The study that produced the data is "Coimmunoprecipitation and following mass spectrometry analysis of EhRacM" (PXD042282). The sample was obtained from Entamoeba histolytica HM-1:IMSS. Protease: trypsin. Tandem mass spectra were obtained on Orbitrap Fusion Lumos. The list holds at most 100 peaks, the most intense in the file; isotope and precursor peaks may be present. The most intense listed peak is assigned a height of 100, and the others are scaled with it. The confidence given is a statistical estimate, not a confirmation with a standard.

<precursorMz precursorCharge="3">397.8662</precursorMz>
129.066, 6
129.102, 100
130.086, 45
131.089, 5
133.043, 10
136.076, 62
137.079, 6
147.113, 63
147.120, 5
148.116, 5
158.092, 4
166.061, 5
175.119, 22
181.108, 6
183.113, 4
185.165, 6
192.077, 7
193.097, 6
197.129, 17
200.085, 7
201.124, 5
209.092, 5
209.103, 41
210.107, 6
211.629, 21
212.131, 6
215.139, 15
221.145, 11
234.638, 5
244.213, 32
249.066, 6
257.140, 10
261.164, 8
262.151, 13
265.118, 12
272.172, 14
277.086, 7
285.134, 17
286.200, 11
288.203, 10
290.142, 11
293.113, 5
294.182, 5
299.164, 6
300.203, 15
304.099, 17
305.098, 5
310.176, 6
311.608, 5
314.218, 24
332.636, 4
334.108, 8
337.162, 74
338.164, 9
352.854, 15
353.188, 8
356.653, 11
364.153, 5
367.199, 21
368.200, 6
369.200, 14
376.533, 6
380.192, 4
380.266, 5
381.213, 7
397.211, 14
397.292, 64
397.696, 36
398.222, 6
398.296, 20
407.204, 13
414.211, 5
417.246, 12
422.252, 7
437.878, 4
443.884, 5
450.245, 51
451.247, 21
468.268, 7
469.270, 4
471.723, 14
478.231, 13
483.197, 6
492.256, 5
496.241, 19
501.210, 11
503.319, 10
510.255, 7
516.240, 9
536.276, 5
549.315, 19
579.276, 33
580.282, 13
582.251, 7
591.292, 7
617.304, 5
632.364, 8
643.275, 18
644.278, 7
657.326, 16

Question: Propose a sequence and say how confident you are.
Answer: AHQLVM(+15.99)EGYK
Confidence in the match: high
Also possible: none

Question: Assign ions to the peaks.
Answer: 147.113 = y1 | 310.176 = y2 | 367.199 = y3 | 496.241 = y4 | 643.275 = y5 | 209.103 = b2 | 337.162 = b3 | 450.245 = b4 | 549.315 = b5 | 129.102 = y1-H2O | 130.086 = y1-NH3 | 478.231 = y4-H2O | 579.276 = y5-CH4SO | 181.108 = a2 | 422.252 = a4 | 376.533 = precursor-CH4SO^3+ | 334.108 = internal M(+15.99)EG | 136.076 = imm(Y) | 131.089 = y1-NH3 iso1 | 137.079 = imm(Y) iso1 | 148.116 = y1 iso1 | 210.107 = b2 iso1 | 338.164 = b3 iso1 | 368.200 = y3 iso1 | 451.247 = b4 iso1 | 580.282 = y5-CH4SO iso1 | 644.278 = y5 iso1